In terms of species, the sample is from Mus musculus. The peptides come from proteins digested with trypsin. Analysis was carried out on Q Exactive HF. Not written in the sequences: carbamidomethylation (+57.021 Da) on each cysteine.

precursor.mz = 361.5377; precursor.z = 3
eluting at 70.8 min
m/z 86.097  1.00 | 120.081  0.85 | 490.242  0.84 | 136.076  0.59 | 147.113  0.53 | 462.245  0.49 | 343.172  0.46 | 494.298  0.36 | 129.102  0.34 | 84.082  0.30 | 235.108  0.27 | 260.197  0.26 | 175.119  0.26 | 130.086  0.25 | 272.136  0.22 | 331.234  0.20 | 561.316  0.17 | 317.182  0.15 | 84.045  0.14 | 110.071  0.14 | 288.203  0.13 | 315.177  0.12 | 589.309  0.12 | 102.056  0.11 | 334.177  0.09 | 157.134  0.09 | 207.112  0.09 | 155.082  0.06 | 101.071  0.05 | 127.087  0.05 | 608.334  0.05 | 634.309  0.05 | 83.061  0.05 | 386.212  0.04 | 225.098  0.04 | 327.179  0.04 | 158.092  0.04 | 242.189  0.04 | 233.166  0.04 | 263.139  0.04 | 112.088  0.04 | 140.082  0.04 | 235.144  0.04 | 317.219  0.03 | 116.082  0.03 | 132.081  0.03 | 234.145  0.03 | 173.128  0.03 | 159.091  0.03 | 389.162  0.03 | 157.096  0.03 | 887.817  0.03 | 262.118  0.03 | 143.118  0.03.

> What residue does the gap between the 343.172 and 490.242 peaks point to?
gap=147.070; residue=phenylalanine (F); residue mass=147.068

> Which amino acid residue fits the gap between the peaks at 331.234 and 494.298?
gap=163.064; residue=tyrosine (Y); residue mass=163.063

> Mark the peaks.
147.113 y1, 260.197 y2, 331.234 y3, 494.298 y4, 272.136 b2, 343.172 b3, 490.242 b4, 589.309 b5, 129.102 y1-H2O, 130.086 y1-NH3, 242.189 y2-H2O, 315.177 a3, 462.245 a4, 561.316 a5, 207.112 internal-YA-CO, 235.108 internal-YA, 235.144 internal-VY-CO, 263.139 internal-VY, 334.177 internal-VYA, 84.082 K-NH3 immonium, 86.097 L/I immonium, 112.088 R-NH3 immonium, 120.081 F immonium, 136.076 Y immonium

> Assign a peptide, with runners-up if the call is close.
{"RDAFVYAIK": "99%"}

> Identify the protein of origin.
Transmembrane 9 superfamily member 3 (Tm9sf3, Q9ET30), residues 115 to 123.